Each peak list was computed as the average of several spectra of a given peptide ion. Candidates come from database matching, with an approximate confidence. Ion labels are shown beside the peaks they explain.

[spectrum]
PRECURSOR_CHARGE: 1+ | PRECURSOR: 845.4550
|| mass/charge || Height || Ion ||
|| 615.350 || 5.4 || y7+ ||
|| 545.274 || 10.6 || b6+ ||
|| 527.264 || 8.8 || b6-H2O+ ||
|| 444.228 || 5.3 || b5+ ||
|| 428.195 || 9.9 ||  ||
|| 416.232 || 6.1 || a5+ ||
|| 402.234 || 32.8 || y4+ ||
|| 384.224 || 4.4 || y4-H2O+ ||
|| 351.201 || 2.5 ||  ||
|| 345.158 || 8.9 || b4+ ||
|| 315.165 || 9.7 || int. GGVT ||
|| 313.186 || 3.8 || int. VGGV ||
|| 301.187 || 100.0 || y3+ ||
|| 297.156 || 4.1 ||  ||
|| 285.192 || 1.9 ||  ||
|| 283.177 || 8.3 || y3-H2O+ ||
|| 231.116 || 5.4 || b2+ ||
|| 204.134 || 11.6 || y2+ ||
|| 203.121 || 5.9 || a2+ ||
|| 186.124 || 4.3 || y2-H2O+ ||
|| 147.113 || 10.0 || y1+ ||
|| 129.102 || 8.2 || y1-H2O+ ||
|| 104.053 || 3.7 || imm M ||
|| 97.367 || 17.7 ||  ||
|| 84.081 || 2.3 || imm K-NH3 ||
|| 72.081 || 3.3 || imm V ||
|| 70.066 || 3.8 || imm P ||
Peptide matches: {"MVGGVTPGK": "almost certain"}
Mods: none | Calculated monoisotopic mass: 844.4477 Da | Bonds covered: 6 of 8 | Taxon: Escherichia coli | Order taken from the database: M1-V2

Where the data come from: This sample is of Escherichia coli origin. Fragment ions were generated by HCD.